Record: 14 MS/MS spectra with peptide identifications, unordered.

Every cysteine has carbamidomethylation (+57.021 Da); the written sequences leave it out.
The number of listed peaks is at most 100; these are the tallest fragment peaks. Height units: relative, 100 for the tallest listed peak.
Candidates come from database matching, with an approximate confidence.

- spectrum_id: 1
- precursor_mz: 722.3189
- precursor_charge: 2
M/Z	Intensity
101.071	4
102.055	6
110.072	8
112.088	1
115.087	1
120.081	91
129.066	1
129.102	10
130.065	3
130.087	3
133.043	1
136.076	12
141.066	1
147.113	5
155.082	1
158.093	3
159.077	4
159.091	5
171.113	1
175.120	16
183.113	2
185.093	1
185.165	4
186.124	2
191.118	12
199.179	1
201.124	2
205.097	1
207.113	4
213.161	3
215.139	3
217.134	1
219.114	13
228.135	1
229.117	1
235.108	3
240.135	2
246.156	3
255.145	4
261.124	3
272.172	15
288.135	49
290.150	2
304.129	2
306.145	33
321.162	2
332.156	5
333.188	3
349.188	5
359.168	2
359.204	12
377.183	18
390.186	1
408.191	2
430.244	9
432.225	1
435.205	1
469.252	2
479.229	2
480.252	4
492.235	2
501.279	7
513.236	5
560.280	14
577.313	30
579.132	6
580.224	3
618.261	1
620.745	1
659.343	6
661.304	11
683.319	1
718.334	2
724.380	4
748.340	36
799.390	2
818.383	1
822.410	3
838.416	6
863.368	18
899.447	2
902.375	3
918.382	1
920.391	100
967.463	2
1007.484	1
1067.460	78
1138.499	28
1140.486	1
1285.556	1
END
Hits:
* ASFAFGDSCAASPR - firm, 99%
Identified fragments: imm R-17 (112.09), imm F (120.08), imm C(cam) (133.04), b2-18 (141.07), y1-17 (158.09), b2 (159.08), y1 (175.12), internal SP (185.09), internal FA-28 (191.12), internal FG (205.10), internal SF-28 (207.11), internal FA (219.11), internal SF (235.11), y2-17 (255.15), y2 (272.17), b3-18 (288.14), b3 (306.15), a4 (349.19), b4-18 (359.17), y3 (359.20), b4 (377.18), y4 (430.24), y5 (501.28), y6 (661.30), y7 (748.34), y8 (863.37), y9-18 (902.38), y9 (920.39), y10 (1067.46), y11 (1138.50), y12 (1285.56)

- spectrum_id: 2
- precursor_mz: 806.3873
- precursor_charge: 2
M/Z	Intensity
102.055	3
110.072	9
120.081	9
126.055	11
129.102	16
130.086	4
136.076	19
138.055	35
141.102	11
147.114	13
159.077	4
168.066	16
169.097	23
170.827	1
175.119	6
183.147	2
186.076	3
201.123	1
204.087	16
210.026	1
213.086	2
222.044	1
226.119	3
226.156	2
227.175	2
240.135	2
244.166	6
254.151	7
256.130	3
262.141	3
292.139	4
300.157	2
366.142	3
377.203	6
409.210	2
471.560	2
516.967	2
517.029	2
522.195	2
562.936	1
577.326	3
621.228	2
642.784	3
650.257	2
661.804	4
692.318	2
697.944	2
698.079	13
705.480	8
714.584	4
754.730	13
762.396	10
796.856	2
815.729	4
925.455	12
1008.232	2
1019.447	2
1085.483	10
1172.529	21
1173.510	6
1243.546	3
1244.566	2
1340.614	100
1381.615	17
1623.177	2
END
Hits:
* GTIPASCYANTVTEK - firm, 99%
Identified fragments: imm E (102.06), y1-18 (129.10), y1-17 (130.09), imm Y (136.08), internal PA-28 (141.10), y1 (147.11), b2 (159.08), internal PA (169.10), internal TV (201.12), a3 (244.17), b3-18 (254.15), internal PAS (256.13), y3 (377.20), y5 (577.33), internal PASCYA (650.26), y12-18^2 (661.80), y7 (762.40), y8 (925.46), y9 (1085.48), y10 (1172.53), y11 (1243.55), y12 (1340.61)

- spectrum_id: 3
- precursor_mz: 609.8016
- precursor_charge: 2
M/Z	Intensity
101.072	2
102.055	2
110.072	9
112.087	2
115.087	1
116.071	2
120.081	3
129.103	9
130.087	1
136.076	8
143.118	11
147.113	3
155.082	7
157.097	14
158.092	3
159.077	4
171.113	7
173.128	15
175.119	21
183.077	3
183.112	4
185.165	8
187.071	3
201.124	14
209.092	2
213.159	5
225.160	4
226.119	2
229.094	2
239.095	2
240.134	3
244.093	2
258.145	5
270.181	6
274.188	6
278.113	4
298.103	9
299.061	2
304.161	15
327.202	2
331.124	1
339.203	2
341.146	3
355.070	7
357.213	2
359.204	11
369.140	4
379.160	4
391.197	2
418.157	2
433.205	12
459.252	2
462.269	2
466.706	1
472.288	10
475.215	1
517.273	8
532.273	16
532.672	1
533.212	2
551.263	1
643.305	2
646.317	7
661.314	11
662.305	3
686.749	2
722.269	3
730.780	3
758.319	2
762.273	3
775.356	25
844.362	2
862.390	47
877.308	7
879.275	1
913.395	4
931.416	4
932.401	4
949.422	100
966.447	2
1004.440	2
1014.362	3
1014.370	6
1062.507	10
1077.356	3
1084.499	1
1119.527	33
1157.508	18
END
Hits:
* VGLSSNEVEER - firm, 99%
Identified fragments: imm E (102.06), imm R-17 (112.09), a2 (129.10), internal GL-28 (143.12), b2 (157.10), y1-17 (158.09), internal GL (171.11), internal LS-28 (173.13), y1 (175.12), internal LS-18 (183.11), internal LS (201.12), internal GLS-18 (240.13), internal NE (244.09), internal GLS (258.15), b3 (270.18), y2 (304.16), internal SNE (331.12), b4-18 (339.20), b4 (357.21), internal SSNE (418.16), y3 (433.21), y8-17^2 (466.71), y8^2 (475.22), y4 (532.27), y10-18^2 (551.26), y5-18 (643.31), y5 (661.31), y6 (775.36), y7 (862.39), y8-18 (931.42), y8-17 (932.40), y8 (949.42), y9 (1062.51), y10 (1119.53)

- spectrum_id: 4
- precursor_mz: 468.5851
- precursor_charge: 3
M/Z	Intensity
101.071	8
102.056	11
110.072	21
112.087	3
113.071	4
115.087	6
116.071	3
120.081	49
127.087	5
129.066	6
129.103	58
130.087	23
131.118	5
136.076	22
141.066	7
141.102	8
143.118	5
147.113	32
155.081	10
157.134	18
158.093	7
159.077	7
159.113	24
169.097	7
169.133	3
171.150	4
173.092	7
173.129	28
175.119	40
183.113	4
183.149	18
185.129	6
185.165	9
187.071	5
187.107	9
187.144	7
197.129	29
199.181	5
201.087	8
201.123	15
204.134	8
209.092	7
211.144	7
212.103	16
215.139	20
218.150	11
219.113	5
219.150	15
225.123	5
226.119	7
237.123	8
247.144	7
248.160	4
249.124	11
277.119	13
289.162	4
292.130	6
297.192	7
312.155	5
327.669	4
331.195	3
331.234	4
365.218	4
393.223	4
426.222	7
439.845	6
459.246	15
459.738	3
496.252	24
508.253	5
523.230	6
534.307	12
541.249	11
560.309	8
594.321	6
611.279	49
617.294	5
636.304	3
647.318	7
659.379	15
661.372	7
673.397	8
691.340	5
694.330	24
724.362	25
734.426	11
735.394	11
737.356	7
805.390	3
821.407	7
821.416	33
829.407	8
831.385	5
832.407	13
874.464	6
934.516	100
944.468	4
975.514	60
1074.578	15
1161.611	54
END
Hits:
* ELSVTEREELAK - firm, 99%
Identified fragments: a1 (102.06), imm R-17 (112.09), y1-18 (129.10), y1-17 (130.09), y1 (147.11), y2-17 (201.12), a2 (215.14), y2 (218.15), b2-18 (225.12), b3-18 (312.16), y3 (331.23), y7 (874.46), b8 (944.47), y8 (975.51), y9 (1074.58), y10 (1161.61)

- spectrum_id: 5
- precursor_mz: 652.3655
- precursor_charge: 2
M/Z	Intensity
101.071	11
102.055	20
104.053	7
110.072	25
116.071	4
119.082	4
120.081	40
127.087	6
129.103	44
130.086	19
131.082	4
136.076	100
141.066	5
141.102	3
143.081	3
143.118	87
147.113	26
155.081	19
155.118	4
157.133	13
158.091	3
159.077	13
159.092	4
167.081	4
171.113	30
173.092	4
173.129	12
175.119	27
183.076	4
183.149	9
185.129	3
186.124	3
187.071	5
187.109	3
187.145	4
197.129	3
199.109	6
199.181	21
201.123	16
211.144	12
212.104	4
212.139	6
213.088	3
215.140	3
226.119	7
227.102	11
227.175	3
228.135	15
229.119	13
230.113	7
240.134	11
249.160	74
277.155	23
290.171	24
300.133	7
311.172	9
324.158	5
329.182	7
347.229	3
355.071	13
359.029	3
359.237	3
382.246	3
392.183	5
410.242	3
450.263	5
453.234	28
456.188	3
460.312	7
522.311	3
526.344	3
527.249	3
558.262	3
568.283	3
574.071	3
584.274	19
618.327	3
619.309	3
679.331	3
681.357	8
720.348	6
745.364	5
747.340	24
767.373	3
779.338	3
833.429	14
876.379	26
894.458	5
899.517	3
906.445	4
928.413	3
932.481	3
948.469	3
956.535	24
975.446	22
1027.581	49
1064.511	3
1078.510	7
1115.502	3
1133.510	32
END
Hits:
* YIAGPNVELSLK - firm, 99%
Identified fragments: imm E (102.06), y1-18 (129.10), y1-17 (130.09), imm Y (136.08), y1 (147.11), internal AGP (226.12), a2 (249.16), b2 (277.16), internal PNV (311.17), y3 (347.23), y8^2 (450.26), y4 (460.31), y8 (899.52), y9 (956.54), y10 (1027.58)

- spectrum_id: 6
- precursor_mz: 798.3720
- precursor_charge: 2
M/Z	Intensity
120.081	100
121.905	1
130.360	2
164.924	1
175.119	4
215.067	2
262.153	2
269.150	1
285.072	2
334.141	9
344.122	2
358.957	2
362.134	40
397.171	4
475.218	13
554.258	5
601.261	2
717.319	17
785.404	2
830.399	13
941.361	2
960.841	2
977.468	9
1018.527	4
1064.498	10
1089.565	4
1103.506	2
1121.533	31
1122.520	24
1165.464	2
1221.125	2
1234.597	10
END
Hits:
* VM(+15.99)DLSGCTELLDAR - good, 85%
Identified fragments: y1 (175.12), a3 (334.14), b3-18 (344.12), b3 (362.13), b4 (475.22), b6-18 (601.26), y8 (977.47), y10-18 (1103.51), y10 (1121.53), y11 (1234.60)

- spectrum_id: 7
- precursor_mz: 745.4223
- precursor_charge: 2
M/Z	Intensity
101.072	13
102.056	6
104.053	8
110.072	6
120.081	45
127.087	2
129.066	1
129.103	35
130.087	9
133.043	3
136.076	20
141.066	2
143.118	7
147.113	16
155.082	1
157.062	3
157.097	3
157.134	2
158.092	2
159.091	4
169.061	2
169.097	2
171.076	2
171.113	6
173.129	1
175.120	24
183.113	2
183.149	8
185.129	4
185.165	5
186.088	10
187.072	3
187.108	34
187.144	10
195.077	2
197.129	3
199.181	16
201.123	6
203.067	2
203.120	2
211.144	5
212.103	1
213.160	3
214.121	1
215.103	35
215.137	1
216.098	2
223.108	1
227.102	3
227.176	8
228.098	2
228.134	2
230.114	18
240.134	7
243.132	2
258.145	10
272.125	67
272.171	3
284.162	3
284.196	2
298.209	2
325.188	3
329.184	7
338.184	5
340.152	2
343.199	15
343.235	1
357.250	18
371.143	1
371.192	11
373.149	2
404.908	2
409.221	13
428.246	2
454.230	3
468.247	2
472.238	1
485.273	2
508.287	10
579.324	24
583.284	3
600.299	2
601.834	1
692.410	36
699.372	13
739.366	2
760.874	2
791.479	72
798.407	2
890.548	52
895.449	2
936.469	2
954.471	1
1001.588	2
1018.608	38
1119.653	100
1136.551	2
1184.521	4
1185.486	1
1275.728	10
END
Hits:
* DVGVTQVVLAVAYR - firm, 99%
Identified fragments: imm Q (101.07), internal VG-28 (129.10), imm Y (136.08), internal AV-28 (143.12), internal VG (157.10), internal LA-28 (157.13), y1-17 (158.09), internal AV (171.11), internal VT-28 (173.13), y1 (175.12), internal VT-18 (183.11), internal LA (185.13), internal VL-28 (185.17), a2 (187.11), internal VT (201.12), internal TQ-18 (212.10), internal VL (213.16), b2 (215.10), internal QV (228.13), internal TQ (230.11), internal GVT-18 (240.13), internal GVT (258.15), b3 (272.13), internal VLA (284.20), internal VTQ (329.18), y2 (338.18), a4 (343.20), b4 (371.19), y3 (409.22), b5-18 (454.23), b5 (472.24), y4 (508.29), y5 (579.32), b6 (600.30), y6 (692.41), b7 (699.37), y7 (791.48), y8 (890.55), y9-17 (1001.59), y9 (1018.61), y10 (1119.65)

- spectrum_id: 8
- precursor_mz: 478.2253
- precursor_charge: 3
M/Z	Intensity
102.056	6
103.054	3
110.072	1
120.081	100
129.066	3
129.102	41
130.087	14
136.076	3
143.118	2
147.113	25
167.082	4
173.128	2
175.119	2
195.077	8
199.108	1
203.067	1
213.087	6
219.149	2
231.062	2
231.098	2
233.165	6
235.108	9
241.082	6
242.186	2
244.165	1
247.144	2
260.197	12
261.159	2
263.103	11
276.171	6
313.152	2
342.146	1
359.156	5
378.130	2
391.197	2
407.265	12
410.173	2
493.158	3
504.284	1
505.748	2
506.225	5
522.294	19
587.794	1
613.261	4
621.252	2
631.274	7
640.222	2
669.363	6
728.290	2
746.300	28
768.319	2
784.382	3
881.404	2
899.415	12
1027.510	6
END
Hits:
* EEFKDDFDFIK - firm, 99%
Identified fragments: a1 (102.06), imm F (120.08), y1-18 (129.10), y1-17 (130.09), y1 (147.11), internal DD-28 (203.07), internal DD (231.06), a2 (231.10), internal FI-28 (233.17), internal DF-28 (235.11), b2-18 (241.08), y2-18 (242.19), y2 (260.20), internal FI (261.16), internal DF (263.10), internal FK (276.17), internal KDD (359.16), internal DDF (378.13), internal FKD (391.20), y3 (407.27), internal FDF (410.17), internal DDFD (493.16), y4-18 (504.28), y8-17^2 (505.75), internal FKDD (506.23), y4 (522.29), y9^2 (587.79), b5-18 (631.27), y5 (669.36), b6-18 (746.30), y6 (784.38), y7-18 (881.40), y7 (899.42), y8 (1027.51)

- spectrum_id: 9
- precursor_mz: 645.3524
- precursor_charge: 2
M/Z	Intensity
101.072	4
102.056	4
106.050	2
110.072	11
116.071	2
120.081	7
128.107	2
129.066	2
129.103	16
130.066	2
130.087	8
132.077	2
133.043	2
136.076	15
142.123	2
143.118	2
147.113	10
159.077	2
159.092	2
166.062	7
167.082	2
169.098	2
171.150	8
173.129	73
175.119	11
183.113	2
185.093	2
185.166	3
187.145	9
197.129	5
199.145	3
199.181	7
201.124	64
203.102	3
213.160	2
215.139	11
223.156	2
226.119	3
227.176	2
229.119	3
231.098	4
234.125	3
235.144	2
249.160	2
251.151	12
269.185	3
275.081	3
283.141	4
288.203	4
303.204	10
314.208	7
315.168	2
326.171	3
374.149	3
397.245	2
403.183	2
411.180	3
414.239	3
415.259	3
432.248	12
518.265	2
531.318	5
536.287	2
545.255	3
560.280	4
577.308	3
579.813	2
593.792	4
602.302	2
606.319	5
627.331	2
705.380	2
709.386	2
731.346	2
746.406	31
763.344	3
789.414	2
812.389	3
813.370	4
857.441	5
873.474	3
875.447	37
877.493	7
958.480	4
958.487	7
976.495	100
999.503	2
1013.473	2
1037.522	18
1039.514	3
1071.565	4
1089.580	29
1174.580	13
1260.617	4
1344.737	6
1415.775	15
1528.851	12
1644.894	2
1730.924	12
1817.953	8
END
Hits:
* SLITETNVEGVK - firm, 99%
Identified fragments: imm E (102.06), y1-18 (129.10), y1-17 (130.09), y1 (147.11), a2 (173.13), b2-18 (183.11), internal IT-28 (187.15), internal IT-18 (197.13), internal LI-28 (199.18), b2 (201.12), internal TE-28 (203.10), internal IT (215.14), internal LI (227.18), internal VE (229.12), internal TE (231.10), y3 (303.20), b3 (314.21), internal TNV (315.17), b4-18 (397.25), y4-18 (414.24), b4 (415.26), y4 (432.25), y5 (531.32), y10-18^2 (536.29), b6-18 (627.33), y7 (746.41), y8-18 (857.44), y8 (875.45), y9-18 (958.49), y9 (976.50), y10-18 (1071.57), y10 (1089.58)

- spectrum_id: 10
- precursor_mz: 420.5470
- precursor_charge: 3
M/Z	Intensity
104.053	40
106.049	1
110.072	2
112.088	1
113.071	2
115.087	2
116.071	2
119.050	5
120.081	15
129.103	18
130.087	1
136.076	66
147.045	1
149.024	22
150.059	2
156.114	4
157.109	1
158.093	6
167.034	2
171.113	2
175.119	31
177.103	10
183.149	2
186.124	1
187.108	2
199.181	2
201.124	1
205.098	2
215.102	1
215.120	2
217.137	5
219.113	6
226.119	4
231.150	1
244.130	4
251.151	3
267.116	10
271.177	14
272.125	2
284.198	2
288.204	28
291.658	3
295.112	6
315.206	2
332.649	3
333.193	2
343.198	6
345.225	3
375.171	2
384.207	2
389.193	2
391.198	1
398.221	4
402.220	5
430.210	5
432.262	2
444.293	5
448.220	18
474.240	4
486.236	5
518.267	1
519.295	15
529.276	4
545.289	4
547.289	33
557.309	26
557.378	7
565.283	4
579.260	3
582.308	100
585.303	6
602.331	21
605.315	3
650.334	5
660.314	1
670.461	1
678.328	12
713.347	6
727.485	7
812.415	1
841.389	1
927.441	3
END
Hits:
* GFKDVMYMLR - firm, 99%
Identified fragments: imm M (104.05), imm R-17 (112.09), imm F (120.08), imm Y (136.08), y1-18 (157.11), y1-17 (158.09), y1 (175.12), a2 (177.10), internal DV-28 (187.11), b2 (205.10), internal DV (215.10), internal KD (244.13), internal MY-28 (267.12), y2-17 (271.18), y2 (288.20), y4^2 (291.66), internal MY (295.11), b3 (333.19), internal KDV (343.20), internal FKD (391.20), y3-17 (402.22), b4-18 (430.21), b4 (448.22), internal KDVM (474.24), a5 (519.30), b5-18 (529.28), b5 (547.29), y4-17 (565.28), y4 (582.31), a6 (650.33), b6-18 (660.31), b6 (678.33), y5 (713.35), y6 (812.42), b7 (841.39), y7 (927.44)

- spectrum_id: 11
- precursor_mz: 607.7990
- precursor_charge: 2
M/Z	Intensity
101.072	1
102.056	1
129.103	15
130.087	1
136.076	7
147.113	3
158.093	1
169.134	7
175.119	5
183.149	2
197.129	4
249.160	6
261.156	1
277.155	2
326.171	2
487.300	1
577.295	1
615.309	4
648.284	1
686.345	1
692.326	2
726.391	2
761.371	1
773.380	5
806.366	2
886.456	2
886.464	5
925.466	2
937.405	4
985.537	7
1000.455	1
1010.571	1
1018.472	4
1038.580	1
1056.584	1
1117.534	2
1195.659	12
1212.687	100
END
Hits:
* PVEQLEEENK - good, 90%
Identified fragments: imm Q (101.07), imm E (102.06), y1-18 (129.10), y1-17 (130.09), y1 (147.11), a2 (169.13), b2 (197.13), y2 (261.16), b3 (326.17), y5 (648.28), y6 (761.37), y8-18 (1000.46), y8 (1018.47), y9 (1117.53)

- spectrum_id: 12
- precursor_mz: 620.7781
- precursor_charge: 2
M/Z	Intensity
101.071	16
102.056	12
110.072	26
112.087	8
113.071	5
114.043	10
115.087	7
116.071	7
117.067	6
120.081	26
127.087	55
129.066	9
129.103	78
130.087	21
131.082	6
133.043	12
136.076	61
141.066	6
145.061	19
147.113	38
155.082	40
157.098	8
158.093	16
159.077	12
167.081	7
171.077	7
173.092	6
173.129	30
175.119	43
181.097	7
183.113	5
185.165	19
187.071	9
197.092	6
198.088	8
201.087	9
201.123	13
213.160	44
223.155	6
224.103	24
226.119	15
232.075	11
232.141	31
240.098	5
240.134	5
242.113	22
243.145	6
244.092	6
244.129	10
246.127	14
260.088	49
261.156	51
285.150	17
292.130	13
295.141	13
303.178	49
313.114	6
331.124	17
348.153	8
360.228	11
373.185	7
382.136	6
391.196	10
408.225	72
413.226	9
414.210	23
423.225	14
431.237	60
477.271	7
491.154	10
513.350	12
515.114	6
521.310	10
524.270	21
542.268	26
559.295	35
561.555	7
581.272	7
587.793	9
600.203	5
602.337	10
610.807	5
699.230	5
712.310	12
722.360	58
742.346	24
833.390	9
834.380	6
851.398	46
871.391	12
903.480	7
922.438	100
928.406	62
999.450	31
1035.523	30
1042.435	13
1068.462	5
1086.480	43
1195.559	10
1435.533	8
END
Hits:
* GPSAGESMTFEK - firm, 99%
Identified fragments: imm E (102.06), imm F (120.08), a2 (127.09), y1-18 (129.10), y1-17 (130.09), y1 (147.11), b2 (155.08), b3-18 (224.10), b3 (242.11), b4-18 (295.14), y3 (423.23), y4 (524.27), y6 (742.35), y7 (871.39), y8 (928.41), y9 (999.45), y10-18 (1068.46), y10 (1086.48)

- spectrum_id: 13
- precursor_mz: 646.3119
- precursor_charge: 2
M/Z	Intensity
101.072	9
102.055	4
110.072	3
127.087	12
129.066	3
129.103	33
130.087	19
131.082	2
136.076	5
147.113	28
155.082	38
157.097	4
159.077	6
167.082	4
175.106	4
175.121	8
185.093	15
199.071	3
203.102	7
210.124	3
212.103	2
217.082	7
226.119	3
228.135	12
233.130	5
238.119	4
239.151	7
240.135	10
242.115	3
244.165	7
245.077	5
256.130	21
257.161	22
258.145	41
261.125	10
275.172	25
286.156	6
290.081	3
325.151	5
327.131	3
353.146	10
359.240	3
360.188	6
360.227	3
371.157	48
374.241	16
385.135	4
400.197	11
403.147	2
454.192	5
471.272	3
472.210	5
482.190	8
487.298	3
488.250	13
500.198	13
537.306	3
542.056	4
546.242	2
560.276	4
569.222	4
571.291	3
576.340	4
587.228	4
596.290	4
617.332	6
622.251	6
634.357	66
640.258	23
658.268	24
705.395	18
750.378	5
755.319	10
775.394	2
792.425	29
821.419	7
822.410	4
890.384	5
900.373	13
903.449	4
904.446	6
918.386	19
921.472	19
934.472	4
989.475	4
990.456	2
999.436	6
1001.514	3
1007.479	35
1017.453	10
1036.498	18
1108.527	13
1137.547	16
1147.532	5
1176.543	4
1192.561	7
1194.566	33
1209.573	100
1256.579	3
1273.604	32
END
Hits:
* PGTDESAPYVQK - firm, 99%
Identified fragments: imm Q (101.07), imm E (102.06), a2 (127.09), y1-18 (129.10), y1-17 (130.09), internal GT-28 (131.08), imm Y (136.08), y1 (147.11), b2 (155.08), internal GT (159.08), internal TD-18 (199.07), internal TD (217.08), a3 (228.14), internal PY-28 (233.13), b3-18 (238.12), internal DE (245.08), b3 (256.13), y2-18 (257.16), y2-17 (258.15), internal PY (261.13), y2 (275.17), b4-18 (353.15), b4 (371.16), y3 (374.24), internal GTDE (403.15), b5-18 (482.19), internal PYVQ (488.25), b5 (500.20), y4 (537.31), y10-18^2 (560.28), b6-18 (569.22), b6 (587.23), y5-17 (617.33), y5 (634.36), b7-18 (640.26), b7 (658.27), y6 (705.40), b8 (755.32), y7-17 (775.39), y7 (792.43), b9-18 (900.37), y8-17 (904.45), b9 (918.39), y8 (921.47), b10-18 (999.44), b10 (1017.45), y9 (1036.50), y10 (1137.55), y11 (1194.57)

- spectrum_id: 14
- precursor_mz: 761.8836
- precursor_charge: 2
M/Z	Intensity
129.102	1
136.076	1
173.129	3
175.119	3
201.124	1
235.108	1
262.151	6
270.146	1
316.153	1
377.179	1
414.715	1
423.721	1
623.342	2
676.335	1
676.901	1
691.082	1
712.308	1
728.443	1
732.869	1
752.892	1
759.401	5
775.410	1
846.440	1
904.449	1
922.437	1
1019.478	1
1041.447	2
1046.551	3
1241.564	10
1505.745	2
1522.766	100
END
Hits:
* AYLRDEVSGGVNSR - good, 90%
Identified fragments: imm Y (136.08), y1 (175.12), b2 (235.11), y2 (262.15), y7 (676.34), y8 (775.41), y9 (904.45), y10 (1019.48), parent (1522.77)

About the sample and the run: In terms of species, the sample is from Trypanosoma brucei. Proteolysis: trypsin. Data acquired on Q Exactive. Multiply charged fragments may be listed at their singly charged m/z, since the data were charge-deconvoluted.